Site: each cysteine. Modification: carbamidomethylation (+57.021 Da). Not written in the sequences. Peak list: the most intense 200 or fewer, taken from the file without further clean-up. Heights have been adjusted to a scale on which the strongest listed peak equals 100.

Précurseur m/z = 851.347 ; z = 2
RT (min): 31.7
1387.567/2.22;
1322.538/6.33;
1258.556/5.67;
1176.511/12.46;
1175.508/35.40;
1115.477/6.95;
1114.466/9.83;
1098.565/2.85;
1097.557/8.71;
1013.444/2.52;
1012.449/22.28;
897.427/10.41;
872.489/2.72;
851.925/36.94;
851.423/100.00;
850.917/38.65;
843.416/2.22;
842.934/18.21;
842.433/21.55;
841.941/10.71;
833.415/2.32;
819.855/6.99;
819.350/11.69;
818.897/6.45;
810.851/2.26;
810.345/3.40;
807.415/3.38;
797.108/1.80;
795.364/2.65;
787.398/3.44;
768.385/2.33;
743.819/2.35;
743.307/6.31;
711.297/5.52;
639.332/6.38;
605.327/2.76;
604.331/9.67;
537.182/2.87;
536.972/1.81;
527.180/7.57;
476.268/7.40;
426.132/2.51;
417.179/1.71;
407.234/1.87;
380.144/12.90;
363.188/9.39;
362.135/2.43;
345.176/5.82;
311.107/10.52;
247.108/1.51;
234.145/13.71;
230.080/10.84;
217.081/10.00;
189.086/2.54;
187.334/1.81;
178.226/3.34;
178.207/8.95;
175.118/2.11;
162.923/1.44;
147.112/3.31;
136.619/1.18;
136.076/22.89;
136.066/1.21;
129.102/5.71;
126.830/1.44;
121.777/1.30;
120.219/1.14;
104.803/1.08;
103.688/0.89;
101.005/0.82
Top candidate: TDYM[Oxidation]YDEEYLESK 0.99
Modified residues: oxidation on M4
Share of listed intensity explained: 43%
Backbone bonds with an ion: 11 of 12
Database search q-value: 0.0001
Measured neutral mass: 1700.679 Da
Order taken from the database: T1-D2
Identified fragments:
147.112	y1
234.145	y2
363.188	y3
476.268	y4
639.332	y5
768.385	y6
897.427	y7
1012.449	y8
1175.508	y9
1322.538	y10
743.307	y11++
217.081	b2
380.144	b3
527.180	b4
129.102	y1-H2O
345.176	y3-H2O
1258.556	y10-CH4SO
711.297	y11-CH4SO++
362.135	b3-H2O
189.086	a2
819.350	precursor-CH4SO++
311.107	int(YM[Oxidation])
426.132	int(DYM[Oxidation])
537.182	int(YDEE)
136.076	immonium Y
743.819	y11++ 13C
819.855	precursor-CH4SO++ 13C
1013.444	y8 13C
1176.511	y9 13C

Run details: The sample: run type: standard; material: synthetic tryptic peptide pool. Data were collected with HCD fragmentation on Orbitrap Fusion ETD. No biological sample was used; the peptides were synthesised.